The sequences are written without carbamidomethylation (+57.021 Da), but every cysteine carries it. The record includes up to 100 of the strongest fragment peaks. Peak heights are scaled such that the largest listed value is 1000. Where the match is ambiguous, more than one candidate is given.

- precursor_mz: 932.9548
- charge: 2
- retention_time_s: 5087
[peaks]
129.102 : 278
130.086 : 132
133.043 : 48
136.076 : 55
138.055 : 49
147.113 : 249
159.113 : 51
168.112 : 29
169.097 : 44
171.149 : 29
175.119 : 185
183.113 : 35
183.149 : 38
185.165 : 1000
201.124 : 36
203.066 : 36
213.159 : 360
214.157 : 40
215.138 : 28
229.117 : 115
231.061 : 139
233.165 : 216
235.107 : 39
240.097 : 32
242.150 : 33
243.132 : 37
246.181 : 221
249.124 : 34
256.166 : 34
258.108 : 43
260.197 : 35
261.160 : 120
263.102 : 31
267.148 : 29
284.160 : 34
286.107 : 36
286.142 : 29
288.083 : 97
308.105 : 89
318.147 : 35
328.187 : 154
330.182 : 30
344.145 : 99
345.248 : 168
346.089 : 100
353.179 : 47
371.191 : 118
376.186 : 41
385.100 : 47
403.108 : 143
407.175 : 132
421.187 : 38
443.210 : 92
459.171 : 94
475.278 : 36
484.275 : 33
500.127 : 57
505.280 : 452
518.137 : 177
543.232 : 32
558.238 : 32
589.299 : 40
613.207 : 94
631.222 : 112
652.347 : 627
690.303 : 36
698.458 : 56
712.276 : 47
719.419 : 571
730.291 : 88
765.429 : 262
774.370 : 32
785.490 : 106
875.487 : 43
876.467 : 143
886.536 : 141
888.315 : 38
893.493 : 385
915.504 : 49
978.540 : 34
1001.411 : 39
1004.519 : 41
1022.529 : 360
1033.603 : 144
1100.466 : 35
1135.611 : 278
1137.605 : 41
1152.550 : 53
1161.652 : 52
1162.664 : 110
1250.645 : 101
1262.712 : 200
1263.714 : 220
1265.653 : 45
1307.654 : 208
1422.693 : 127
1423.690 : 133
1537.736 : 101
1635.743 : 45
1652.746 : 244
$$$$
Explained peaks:
129.10: y1-H2O
130.09: y1-NH3
133.04: imm C(cam)
147.11: y1
185.17: a2
201.12: int(LD-CO)
203.07: int(DD-CO)
213.16: b2
214.16: int(QI-CO)
215.14: int(LE-CO)
229.12: int(LD)
231.06: int(DD)
233.17: int(IF-CO)
240.10: int(EQ-H2O)
242.15: int(QI)
243.13: int(LE)
246.18: y2
258.11: int(EQ)
261.16: int(IF)
286.14: int(GDL)
288.08: int(DDG)
308.11: int(FC)
328.19: b3
344.15: int(LDD)
345.25: y3
346.09: int(DDD)
353.18: int(LEQ-H2O)
371.19: int(LEQ)
403.11: int(DDDG)
407.18: int(FCV)
421.19: int(IFC)
443.21: b4
459.17: int(LDDD)
484.28: int(LEQI)
505.28: y4
558.24: b5
652.35: y5
712.28: b7-H2O
730.29: b7
765.43: y6
876.47: y7-NH3
893.49: y7
1004.52: y8-H2O
1022.53: y8
1100.47: b10
1135.61: y9
1250.65: y10
1307.65: y11
1422.69: y12
1423.69: y12 M+1
1537.74: y13
1635.74: y14-NH3
1652.75: y14
Suggested sequence: VLDDDGDLEQIFCVVK
ID confidence: secure, 99%
Close rivals: -
Modified residues: only the fixed ones
Monoisotopic mass: 1863.8924 Da
Precursor mass error: +1.4 ppm
Backbone bonds with an ion: 14 of 15
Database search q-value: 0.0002
Source protein: Calx-beta domain-containing protein (DPMN_106530, A0A9D4K552)
Neutral mass: 1863.895 Da
Order taken from the database: V1-L2

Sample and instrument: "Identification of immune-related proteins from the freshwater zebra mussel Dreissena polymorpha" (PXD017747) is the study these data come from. Taxon: Dreissena polymorpha. Proteins were proteolysed with trypsin. Acquisition instrument: Q Exactive HF.